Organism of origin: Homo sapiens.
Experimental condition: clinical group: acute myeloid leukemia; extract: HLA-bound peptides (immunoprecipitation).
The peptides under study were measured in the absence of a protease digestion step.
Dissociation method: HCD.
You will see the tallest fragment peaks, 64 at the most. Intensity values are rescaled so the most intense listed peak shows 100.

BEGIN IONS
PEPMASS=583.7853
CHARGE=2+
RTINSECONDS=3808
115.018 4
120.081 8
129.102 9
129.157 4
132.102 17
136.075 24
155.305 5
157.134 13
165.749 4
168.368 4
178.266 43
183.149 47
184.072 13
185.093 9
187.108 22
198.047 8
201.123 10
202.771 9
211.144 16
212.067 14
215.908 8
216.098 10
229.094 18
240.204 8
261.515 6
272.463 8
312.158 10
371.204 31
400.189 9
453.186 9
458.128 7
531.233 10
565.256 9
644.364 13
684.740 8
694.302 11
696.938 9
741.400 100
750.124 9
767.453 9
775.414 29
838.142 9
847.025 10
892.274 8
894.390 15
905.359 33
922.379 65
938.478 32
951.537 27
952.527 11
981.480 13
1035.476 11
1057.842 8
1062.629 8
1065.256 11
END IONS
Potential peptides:
* NNYMRNEIL 0.99
Elemental formula: C49H79N15O16S; Calculated mass: 1165.5550 Da; Matched intensity: 34%; Backbone bonds with an ion: 5 of 8; Organism: Homo sapiens; Observed mass: 1165.556 Da; Order not fixed by the main ion series: R5-E7
Ion assignments: {"922.379": "b7", "905.359": "b7-NH3", "938.478": "y7", "775.414": "y6", "136.075": "Y immonium", "229.094": "b2", "132.102": "y1", "894.390": "a7", "212.067": "b2-NH3", "644.364": "y5", "1035.476": "b8", "531.233": "internal MRNE", "453.186": "b7-NH3²⁺", "565.256": "internal NYMR"}